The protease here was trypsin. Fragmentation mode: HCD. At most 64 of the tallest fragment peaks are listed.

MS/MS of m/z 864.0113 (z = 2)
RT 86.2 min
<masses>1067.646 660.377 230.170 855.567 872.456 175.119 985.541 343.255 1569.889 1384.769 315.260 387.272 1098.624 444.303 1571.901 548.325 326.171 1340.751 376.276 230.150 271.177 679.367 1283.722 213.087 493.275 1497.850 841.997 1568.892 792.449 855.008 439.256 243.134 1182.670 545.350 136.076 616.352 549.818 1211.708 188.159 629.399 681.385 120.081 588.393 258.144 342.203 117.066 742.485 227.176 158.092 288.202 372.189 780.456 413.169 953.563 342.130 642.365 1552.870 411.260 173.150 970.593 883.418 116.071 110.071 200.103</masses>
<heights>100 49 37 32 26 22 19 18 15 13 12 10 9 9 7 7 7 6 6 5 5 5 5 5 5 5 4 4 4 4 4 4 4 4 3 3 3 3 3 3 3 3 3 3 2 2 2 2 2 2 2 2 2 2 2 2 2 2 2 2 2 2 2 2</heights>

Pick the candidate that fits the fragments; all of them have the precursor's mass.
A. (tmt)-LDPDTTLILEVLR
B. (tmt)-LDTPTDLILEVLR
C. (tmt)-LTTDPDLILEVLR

(tmt)-LTTDPDLILEVLR (C).

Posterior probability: 0.99
Peak assignments: [(158.092, "y1-NH3"), (175.119, "y1"), (213.087, "internal DP"), (227.176, "internal LI"), (230.170, "whole tag"), (243.134, "internal LE"), (271.177, "y2-NH3"), (288.202, "y2"), (315.260, "a1"), (326.171, "internal PDL"), (342.203, "internal DLI"), (343.255, "b1"), (387.272, "y3"), (439.256, "internal PDLI"), (444.303, "b2"), (545.350, "b3"), (629.399, "y5"), (642.365, "y11^2"), (660.377, "b4"), (681.385, "internal PDLILE"), (742.485, "y6"), (855.008, "precursor-H2O^2"), (855.567, "y7"), (872.456, "b6"), (953.563, "y8-NH3"), (970.593, "y8"), (985.541, "b7"), (1067.646, "y9"), (1098.624, "b8"), (1182.670, "y10"), (1211.708, "b9"), (1283.722, "y11"), (1340.751, "b10"), (1384.769, "y12")]